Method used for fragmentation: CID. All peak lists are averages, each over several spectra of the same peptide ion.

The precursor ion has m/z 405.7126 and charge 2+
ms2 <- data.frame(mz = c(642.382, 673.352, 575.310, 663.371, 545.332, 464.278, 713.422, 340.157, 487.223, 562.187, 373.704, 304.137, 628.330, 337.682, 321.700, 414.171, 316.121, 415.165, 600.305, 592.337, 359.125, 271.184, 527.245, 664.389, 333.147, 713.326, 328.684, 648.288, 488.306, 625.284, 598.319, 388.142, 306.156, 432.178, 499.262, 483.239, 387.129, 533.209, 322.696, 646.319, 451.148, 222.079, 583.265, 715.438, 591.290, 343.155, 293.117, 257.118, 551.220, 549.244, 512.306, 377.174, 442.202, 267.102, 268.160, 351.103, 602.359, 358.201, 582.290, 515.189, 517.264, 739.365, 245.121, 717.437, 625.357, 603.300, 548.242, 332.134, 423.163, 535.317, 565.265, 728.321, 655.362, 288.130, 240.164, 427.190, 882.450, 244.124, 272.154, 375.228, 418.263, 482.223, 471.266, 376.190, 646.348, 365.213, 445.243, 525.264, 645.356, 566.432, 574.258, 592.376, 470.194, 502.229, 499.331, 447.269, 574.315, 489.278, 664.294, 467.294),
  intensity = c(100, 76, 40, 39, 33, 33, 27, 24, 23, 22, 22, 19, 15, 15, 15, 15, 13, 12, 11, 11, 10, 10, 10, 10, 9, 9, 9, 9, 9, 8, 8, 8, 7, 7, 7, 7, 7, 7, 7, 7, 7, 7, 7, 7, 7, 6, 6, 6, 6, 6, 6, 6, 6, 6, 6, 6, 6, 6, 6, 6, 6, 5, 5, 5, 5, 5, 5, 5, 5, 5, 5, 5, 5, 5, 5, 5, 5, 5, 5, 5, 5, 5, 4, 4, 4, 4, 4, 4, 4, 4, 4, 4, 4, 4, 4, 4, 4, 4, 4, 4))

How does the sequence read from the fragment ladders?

The precursor is at m/z 405.7126, its charge is 2+, and its neutral mass is 809.411 Da.

Take water plus a proton (19.018) as the start and read the y series from the C-terminus:
y(n) 464.278: +445.260 = a gap, not read here
y(n) 592.337: +128.059 = Q
y(n) 663.371: +71.034 = A
From: last y ion; to: whole peptide (MH+); difference: 147.05 = M(+15.99)

From a start of one proton (1.007), the b ions read from the N-terminal end:
b(n) 551.220: +550.213 = a gap, not read here
b(n) 664.294: +113.074 = L/I
Gap between the last b ion and the whole peptide (MH+, less water): 128.11 = K

Given the precursor mass, the b ion at 551.220 and the y ion at 464.278 break bonds that are 204.07 apart: possibly C + T, or F + G, or G + M(+15.99) (order not shown)

Combined: M(ox)AQ[204.07]LK. These steps give only the mass of each gap. L is written for L/I.

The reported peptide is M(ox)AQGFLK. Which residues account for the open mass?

GF weighs 204.090, for the gap of 204.07.
Whole peptide: calculated 809.411 Da, measured 809.411.

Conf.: confident, 99%
Identified fragments:
575.310 → y5-NH3
663.371 → y6
464.278 → y4
340.157 → b4-CH4SO
487.223 → b5-CH4SO
373.704 → precursor-CH4SO^2
600.305 → b6-CH4SO
592.337 → y5
387.129 → b4-NH3
533.209 → b5-H2O
551.220 → b5
646.348 → y6-NH3
664.294 → b6